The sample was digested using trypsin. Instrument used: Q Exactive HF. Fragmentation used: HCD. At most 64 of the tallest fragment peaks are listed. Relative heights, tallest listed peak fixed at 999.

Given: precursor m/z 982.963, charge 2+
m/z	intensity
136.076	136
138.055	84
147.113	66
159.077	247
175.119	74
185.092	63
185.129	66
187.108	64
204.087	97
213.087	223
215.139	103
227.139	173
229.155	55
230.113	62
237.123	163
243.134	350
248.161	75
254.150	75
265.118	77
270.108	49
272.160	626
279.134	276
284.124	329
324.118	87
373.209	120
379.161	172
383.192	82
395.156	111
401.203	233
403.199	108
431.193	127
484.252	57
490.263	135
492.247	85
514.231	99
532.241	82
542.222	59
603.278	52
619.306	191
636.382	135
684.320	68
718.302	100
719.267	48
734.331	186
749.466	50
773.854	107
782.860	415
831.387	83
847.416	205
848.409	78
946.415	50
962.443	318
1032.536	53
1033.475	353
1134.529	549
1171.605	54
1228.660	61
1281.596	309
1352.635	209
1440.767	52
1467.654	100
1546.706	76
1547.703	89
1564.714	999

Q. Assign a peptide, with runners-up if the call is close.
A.
#1 SALEPDAFTADLDENQTK (99%)

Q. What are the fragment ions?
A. 147.113 -> y1, 248.161 -> y2, 490.263 -> y4, 619.306 -> y5, 734.331 -> y6, 847.416 -> y7, 962.443 -> y8, 1033.475 -> y9, 1134.529 -> y10, 1281.596 -> y11, 1352.635 -> y12, 1467.654 -> y13, 1564.714 -> y14, 782.860 -> y14++, 159.077 -> b2, 272.160 -> b3, 401.203 -> b4, 684.320 -> b7, 831.387 -> b8, 1546.706 -> y14-H2O, 773.854 -> y14-H2O++, 254.150 -> b3-H2O, 383.192 -> b4-H2O, 373.209 -> a4, 185.092 -> int PD-CO, 185.129 -> int AL, 213.087 -> int PD, 215.139 -> int LE-CO, 230.113 -> int QT, 243.134 -> int LE, 284.124 -> int PDA, 431.193 -> int PDAF, 532.241 -> int PDAFT, 603.278 -> int PDAFTA, 1547.703 -> y14-H2O M+1

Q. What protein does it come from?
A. Prion-like (glutamine/asparagine-rich) domain bearing protein pqn-59 (pqn-59, O61708), residues 175 to 192 (shared; other genes: 1).

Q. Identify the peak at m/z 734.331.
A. The ion at m/z 734.331 is y6, corresponding to the last 6 residues (DENQTK), charge 1+.

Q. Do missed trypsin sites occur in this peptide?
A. No missed sites.

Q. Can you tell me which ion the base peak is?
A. The ion at m/z 1564.714 is y14, corresponding to the last 14 residues (PDAFTADLDENQTK), charge 1+.